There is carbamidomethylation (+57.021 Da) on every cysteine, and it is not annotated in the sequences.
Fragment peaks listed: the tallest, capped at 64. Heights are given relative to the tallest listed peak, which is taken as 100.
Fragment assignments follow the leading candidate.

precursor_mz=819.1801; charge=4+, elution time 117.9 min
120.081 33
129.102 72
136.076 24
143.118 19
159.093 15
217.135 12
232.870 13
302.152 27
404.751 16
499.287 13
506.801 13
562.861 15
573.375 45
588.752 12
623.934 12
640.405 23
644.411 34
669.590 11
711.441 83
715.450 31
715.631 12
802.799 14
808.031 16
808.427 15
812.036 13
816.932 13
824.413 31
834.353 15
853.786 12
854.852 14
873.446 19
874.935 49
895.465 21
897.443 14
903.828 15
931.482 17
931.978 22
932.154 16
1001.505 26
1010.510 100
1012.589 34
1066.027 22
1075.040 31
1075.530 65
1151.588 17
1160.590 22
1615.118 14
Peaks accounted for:
* 120.081 = Imm-F
* 159.093 = Imm-W
* 302.152 = PFG internal
* 404.751 = b8(2+)
* 506.801 = b10(2+)
* 573.375 = y5
* 640.405 = b6
* 644.411 = y6
* 711.441 = b7
* 715.450 = y7
* 824.413 = y15(2+)
* 874.935 = y16(2+)
* 931.482 = y17(2+)
* 931.978 = y17(2+) isotope
* 1001.505 = y19-18(2+)
* 1010.510 = y19(2+)
* 1012.589 = b10
* 1066.027 = y20-18(2+)
* 1075.040 = y20(2+)
What it could be:
#1 DAKVILAPFGLEGTLTGREWSDSDAATARLL: 0.90
Formula: C145H233N39O47 | Calculated mass: 3272.7041 Da | Error: -3.9 ppm | Intensity explained: 55% | From protein: Mediator of RNA polymerase II transcription subunit 13 (LOC113508655, A0A7E5X4W7) | Species: Trichoplusia ni | Neutral mass: 3272.691 Da | Order not fixed by the main ion series: D1-L6, F9-G10, G13-T14, G17-D24, T27-L31

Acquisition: The sample was prepared from Trichoplusia ni. Sample conditions: strain: High Five cells; material: purified recombinant human UBR4/KCMF1/CALM1 complex with copurified insect proteins; extract: HisTrap affinity and size-exclusion purification. The digesting enzyme was Asp-N. Fragment spectra were generated by HCD and measured on Orbitrap Exploris 480.